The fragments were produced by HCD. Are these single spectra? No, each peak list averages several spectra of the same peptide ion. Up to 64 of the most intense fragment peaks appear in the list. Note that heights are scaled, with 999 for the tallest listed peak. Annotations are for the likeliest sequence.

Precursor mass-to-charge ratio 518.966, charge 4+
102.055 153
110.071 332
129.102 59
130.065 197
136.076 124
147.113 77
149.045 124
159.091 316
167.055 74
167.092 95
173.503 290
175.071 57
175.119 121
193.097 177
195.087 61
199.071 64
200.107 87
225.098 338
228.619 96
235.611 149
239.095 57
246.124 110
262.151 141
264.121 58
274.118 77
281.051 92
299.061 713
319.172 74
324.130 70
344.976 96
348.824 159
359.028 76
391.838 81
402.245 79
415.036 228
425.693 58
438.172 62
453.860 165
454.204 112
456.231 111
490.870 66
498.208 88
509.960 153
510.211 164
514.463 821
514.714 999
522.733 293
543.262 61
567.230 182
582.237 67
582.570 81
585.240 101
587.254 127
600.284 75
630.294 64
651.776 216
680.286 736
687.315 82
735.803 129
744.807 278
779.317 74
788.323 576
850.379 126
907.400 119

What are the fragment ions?
102.055: immonium E; 110.071: immonium H; 136.076: immonium Y; 159.091: immonium W; 167.092: internal HG-CO; 175.071: internal SS; 195.087: internal HG; 225.098: b2; 228.619: y4(2+); 246.124: internal SW-CO; 274.118: internal SW; 319.172: y3; 324.130: internal EHG; 348.824: y10(3+); 391.838: y11(3+); 425.693: y8(2+); 453.860: y13(3+); 454.204: y9(2+); 456.231: y4; 498.208: b4; 514.463: precursor-H2O(4+); 514.714: precursor-NH3(4+); 522.733: y10(2+); 567.230: b5-H2O; 585.240: b5; 587.254: y11(2+); 600.284: y6; 651.776: y12(2+); 680.286: y13(2+); 687.315: y7; 735.803: y14-H2O(2+); 744.807: y14(2+); 779.317: y15-H2O(2+); 788.323: y15(2+); 850.379: y8; 907.400: y9

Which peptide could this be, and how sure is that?
1. HSSWSEGEEHGYSSGHSRG [99%]